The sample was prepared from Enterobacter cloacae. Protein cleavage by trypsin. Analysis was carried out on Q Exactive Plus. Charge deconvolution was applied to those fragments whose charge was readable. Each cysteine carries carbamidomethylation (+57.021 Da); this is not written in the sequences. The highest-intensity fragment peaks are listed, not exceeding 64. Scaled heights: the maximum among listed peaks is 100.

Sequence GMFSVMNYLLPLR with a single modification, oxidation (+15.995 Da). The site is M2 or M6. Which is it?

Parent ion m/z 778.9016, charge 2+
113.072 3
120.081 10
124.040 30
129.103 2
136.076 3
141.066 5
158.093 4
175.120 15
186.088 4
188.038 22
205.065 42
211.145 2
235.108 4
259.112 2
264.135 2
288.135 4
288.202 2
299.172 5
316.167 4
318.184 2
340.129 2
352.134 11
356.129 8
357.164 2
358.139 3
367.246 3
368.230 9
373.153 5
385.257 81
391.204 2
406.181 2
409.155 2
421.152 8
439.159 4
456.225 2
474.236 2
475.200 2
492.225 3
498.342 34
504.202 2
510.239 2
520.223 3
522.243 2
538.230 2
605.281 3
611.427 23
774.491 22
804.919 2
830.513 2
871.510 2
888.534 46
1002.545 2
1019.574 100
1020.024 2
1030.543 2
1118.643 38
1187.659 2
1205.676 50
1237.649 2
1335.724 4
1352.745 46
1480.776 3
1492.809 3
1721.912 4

The modification is assigned to M2: GM(ox)FSVMNYLLPLR. Modification at M2 explains y8 at 1019.574, y10 at 1205.676 and y11 at 1352.745; modification at M6 does not.

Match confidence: secure
Marked peaks: 1019.574 (y8), 385.257 (y3), 1205.676 (y10), 888.534 (y7), 1352.745 (y11), 205.065 (b2), 1118.643 (y9), 498.342 (y4), 611.427 (y5), 774.491 (y6), 175.120 (y1), 352.134 (b3), 120.081 (F immonium), 368.230 (y3-NH3), 421.152 (b4-H2O), 141.066 (b2-CH4SO), 288.135 (b3-CH4SO), 235.108 (int(FS)), 1335.724 (y11-NH3), 158.093 (y1-NH3), 520.223 (b5-H2O), 136.076 (Y immonium), 367.246 (y3-H2O), 605.281 (b6-CH4SO), 510.239 (a5), 409.155 (int(MNY)), 474.236 (b5-CH4SO), 871.510 (y7-NH3), 1187.659 (y10-H2O), 1002.545 (y8-NH3), 288.202 (y2), 522.243 (int(MNYL)), 538.230 (b5), 211.145 (int(LP))